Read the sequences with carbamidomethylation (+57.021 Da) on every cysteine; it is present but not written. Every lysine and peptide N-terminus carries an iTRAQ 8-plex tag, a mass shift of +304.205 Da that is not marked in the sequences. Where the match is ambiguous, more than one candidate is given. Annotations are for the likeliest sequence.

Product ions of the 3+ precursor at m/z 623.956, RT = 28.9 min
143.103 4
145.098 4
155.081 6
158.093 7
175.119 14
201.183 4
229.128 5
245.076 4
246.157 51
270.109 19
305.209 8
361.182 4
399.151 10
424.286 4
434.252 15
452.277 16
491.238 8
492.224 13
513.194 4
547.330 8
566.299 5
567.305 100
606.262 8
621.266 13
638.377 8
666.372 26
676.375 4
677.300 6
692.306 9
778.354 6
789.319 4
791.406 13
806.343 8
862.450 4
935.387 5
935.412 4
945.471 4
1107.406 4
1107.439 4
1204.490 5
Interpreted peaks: 567.305 b(2), 246.157 y(2), 666.372 b(3), 270.109 PGD internal, 452.277 b(1), 175.119 y(1), 492.224 y(4), 621.266 y(5), 399.151 PGDE internal, 692.306 y(6), 638.377 a(3), 806.343 y(7), 158.093 y(1)-17, 155.081 PG internal, 1204.490 y(11), 935.387 y(8), 229.128 y(2)-17, 1107.439 y(10), 424.286 a(1), 513.194 PGDEN internal, 245.076 DE internal, 789.319 y(7)-17, 361.182 y(3)
Ranked matches:
1. FDVPGDENAEMDAR (secure)
Elemental formula: C71[13C]7H120N21[15N]O29S | Calculated mass: 1868.8517 Da | Backbone bonds with an ion: 12 of 13 | Measured neutral mass: 1868.846 Da

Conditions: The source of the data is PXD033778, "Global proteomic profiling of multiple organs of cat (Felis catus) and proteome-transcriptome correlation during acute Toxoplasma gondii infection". Sample organism: Felis catus. Sample details: time: 7 days post-infection. The protease here was trypsin. Measurements were performed with TripleTOF 5600 as the instrument.